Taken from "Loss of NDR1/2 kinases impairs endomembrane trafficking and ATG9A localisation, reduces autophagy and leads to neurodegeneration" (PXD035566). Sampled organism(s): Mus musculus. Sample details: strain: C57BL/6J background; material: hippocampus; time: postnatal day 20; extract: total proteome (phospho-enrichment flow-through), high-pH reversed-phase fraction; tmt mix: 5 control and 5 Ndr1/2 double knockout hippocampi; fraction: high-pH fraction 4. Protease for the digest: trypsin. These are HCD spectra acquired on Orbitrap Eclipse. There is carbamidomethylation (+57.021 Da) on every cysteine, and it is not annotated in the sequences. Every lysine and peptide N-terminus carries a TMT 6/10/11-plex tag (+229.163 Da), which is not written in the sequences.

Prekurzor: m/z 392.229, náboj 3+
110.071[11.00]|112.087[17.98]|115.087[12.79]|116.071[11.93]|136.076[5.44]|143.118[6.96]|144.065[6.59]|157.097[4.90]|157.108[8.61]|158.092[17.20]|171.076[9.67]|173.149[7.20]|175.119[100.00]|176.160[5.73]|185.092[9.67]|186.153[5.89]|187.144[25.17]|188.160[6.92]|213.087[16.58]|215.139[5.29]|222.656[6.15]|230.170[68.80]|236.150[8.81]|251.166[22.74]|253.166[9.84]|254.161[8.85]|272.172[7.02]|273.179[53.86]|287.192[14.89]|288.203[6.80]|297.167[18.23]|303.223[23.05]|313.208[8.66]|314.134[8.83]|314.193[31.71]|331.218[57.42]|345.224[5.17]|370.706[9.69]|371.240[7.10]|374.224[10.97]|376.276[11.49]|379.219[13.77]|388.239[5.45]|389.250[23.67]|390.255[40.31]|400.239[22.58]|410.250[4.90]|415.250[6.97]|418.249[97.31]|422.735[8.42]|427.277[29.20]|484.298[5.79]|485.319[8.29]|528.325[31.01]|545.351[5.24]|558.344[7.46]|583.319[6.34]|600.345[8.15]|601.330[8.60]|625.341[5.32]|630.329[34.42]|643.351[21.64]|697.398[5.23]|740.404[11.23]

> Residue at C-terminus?
Arginine, i.e. R.

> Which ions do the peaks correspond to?
175.12 → y1
222.66 → y3++
545.35 → y4
273.18 → y4++
379.22 → y6++
422.74 → y7++
331.22 → b1
418.25 → b2
630.33 → b4
157.11 → y1-H2O
158.09 → y1-NH3
313.21 → y2-H2O
314.19 → y2-NH3
427.28 → y3-NH3
528.33 → y4-NH3
643.35 → y5-NH3
740.40 → y6-NH3
370.71 → y6-NH3++
400.24 → b2-H2O
303.22 → a1
390.26 → a2
157.10 → internal SP-CO
185.09 → internal SP
187.14 → internal TL-CO
213.09 → internal PD
215.14 → internal TL
314.13 → internal PDT
371.24 → internal TLR
583.32 → internal PDTLR
112.09 → imm. R-NH3
230.17 → intact tag

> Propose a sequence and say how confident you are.
TSPDTLRR, confident, 99%